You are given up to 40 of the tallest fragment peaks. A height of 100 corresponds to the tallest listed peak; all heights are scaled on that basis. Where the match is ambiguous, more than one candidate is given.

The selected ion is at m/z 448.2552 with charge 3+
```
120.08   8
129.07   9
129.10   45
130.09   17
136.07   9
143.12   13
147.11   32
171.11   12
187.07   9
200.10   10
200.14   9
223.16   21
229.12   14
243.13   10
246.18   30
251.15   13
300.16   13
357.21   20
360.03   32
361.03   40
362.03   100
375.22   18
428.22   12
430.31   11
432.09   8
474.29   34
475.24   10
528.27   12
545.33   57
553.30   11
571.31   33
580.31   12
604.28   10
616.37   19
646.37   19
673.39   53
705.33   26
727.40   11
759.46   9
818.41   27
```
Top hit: AKLEEVGAAVEVK
Assignment confidence: 99%
Formula: C59H103N15O20; Calculated mass: 1341.7504 Da; Share of listed intensity explained: 55%; Cleavages seen: 9 of 12; Precursor neutral mass: 1341.744 Da
Peak labels: 147.11 is y1 +K, 246.18 is y2 +V, 375.22 is y3 +E, 474.29 is y4 +V, 545.33 is y5 +A, 616.37 is y6 +A, 673.39 is y7 +G, 200.14 is b2 +AK, 571.31 is b5 +LEE, 727.40 is b7 +VG, 129.10 is y1-H2O, 130.09 is y1-NH3, 357.21 is y3-H2O, 553.30 is b5-H2O, 129.07 is int. GA, 143.12 is int. AV-CO, 171.11 is int. AV, 200.10 is int. GAA, 229.12 is int. EV, 243.13 is int. LE, 300.16 is int. AVE

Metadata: The digest was prepared with trypsin. Instrument and fragmentation method: Q Exactive HF, HCD.